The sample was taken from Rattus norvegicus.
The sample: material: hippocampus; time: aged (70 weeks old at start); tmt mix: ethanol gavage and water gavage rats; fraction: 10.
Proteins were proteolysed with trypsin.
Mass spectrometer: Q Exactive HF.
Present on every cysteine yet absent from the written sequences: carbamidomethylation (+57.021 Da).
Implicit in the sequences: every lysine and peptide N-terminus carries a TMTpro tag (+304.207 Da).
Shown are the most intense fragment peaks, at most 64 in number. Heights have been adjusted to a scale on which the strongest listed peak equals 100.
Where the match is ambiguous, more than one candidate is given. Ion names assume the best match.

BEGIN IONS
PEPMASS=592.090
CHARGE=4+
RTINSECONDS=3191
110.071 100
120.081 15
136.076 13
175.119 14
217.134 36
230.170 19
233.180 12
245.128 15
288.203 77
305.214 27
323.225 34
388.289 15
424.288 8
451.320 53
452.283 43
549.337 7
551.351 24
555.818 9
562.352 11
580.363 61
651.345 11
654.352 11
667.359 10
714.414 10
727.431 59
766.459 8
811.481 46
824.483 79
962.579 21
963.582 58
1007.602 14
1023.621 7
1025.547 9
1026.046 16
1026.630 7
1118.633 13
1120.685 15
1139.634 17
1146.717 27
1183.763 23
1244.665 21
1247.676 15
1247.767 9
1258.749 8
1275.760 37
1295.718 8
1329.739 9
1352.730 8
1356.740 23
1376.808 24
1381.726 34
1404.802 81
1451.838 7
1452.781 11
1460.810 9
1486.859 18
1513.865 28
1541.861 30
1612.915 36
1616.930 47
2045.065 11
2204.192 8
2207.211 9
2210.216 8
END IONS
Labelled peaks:
y1 451.320
y2 580.363
y3 727.431
y4 824.483
b1 452.283
b2 551.351
b3 714.414
b4 1146.717
b5 1275.760
b6 1404.802
b7 1541.861
y2-H2O 562.352
a1 424.288
a5 1247.767
a6 1376.808
a7 1513.865
internal PF-CO 217.134
internal PF 245.128
immonium H 110.071
immonium F 120.081
immonium Y 136.076
intact tag 305.214
Likeliest peptide: FVYKEEHPFEK
Confidence: very high
Matched intensity: 51% | Cleavages seen: 10 of 10 | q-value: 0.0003 | Protein's organism: Rattus norvegicus